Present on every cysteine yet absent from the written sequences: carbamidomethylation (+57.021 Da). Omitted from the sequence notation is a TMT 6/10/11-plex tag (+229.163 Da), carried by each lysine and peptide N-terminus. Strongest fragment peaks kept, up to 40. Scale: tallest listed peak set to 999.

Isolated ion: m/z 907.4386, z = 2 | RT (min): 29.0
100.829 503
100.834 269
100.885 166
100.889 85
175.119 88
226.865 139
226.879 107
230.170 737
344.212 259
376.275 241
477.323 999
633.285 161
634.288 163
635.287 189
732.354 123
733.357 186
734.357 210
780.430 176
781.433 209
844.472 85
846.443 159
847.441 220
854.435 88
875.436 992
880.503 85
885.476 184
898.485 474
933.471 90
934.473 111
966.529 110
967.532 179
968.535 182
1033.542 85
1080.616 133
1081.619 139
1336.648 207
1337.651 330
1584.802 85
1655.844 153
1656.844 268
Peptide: GYFM[Oxidation]TDSSTYVAAR
Est. probability: 0.60
Precursor neutral mass: 1812.863 Da
Peak labels: y1 (175.119); y8 (854.435); prec-CH4SO^2 (875.436); tag ion (230.170)
Probable co-eluting peptide: NCEVLSVSTDTK (2+, m/z 905.99): y1 (376.275); y2 (477.323); b3 (633.285); b4 (732.354); y5 (780.430); y7 (966.529)

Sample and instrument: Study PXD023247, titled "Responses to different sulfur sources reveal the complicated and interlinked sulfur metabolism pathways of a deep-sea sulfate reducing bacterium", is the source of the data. The sample was sourced from Oceanidesulfovibrio marinus. Sample conditions: run type: fraction series; strain: CS1; material: cells. The peptides come from proteins digested with trypsin. Precursors were fragmented using HCD; instrument: Q Exactive Plus.